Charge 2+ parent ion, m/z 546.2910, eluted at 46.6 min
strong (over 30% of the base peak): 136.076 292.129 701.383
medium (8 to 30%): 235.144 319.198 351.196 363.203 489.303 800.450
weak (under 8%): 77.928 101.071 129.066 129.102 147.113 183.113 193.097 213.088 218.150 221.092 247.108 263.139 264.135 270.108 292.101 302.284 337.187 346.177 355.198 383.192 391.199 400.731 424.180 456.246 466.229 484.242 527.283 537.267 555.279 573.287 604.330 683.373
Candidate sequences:
- AGYVPDGLTAK, 99%
Monoisotopic mass: 1090.5659 Da; Mass error: +1.4 ppm; Share of listed intensity explained: 92%; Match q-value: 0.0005; Source protein: Uncharacterized protein (Esi_0003_0221, D7FW46); Species: Ectocarpus siliculosus; Measured neutral mass: 1090.567 Da; Peptide ends: one end was not made by the enzyme
Fragment ions:
mz,ion
147.11,y1 +K
218.15,y2 +A
319.20,y3 +T
489.30,y5 +GL
604.33,y6 +D
701.38,y7 +P
351.20,y7^2+
800.45,y8 +V
400.73,y8^2+
129.07,b2 +AG
292.13,b3 +Y
391.20,b4 +V
129.10,y1-18
683.37,y7-18
101.07,a2
264.14,a3
363.20,a4
193.10,internal-GY-28
213.09,internal-PD
221.09,internal-GY
235.14,internal-YV-28
263.14,internal-YV
270.11,internal-PDG
383.19,internal-PDGL
484.24,internal-PDGLT
555.28,internal-PDGLTA
136.08,imm(Y)

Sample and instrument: Material from Ectocarpus siliculosus was analysed. Digestion was done with trypsin. Peptides were fragmented with HCD and the spectra were recorded on Q Exactive HF-X.